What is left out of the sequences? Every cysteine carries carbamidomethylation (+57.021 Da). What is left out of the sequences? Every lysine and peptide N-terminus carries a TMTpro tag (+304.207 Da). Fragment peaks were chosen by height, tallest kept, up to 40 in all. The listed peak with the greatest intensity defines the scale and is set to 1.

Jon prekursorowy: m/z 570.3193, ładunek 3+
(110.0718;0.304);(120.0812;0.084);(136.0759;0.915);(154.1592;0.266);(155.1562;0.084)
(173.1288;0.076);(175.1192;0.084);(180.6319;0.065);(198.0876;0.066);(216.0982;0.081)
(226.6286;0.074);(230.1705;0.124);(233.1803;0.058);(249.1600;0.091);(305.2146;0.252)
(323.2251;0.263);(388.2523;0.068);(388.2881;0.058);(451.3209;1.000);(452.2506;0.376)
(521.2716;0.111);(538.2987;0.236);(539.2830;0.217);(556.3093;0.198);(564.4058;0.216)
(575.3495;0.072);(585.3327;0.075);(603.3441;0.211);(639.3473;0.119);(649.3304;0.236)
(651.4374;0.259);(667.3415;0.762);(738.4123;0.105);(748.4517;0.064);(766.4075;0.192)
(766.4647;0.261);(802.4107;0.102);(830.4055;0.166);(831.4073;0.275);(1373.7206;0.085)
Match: M(+15.99)SQYLDSLK, probability 0.99
PTMs: oxidation on M1 | Calculated monoisotopic mass: 1707.9363 Da | Precursor error: -0.1 ppm | Matched intensity: 67% | Cleavages seen: 8 of 8 | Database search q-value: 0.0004 | Order not shown by the fragments: none
Matched peaks:
ion	m/z
Imm-Y	136.08
int SQ-18	198.09
int SQ	216.10
intact tag	305.21
y1	451.32
b1	452.25
b2-18	521.27
b2	539.28
y2	564.41
b3-64	603.34
a3	639.35
b3-18	649.33
y3	651.44
b3	667.34
y4-18	748.45
b4-64	766.41
y4	766.46
a4	802.41
b4	830.41

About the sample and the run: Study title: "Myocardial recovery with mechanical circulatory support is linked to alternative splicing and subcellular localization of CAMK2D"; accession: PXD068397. This one is from Homo sapiens. Enzymatic digestion was performed using trypsin. The measurements were made on Q Exactive HF-X. Where isotope peaks gave a fragment's charge, it was converted to its singly charged m/z.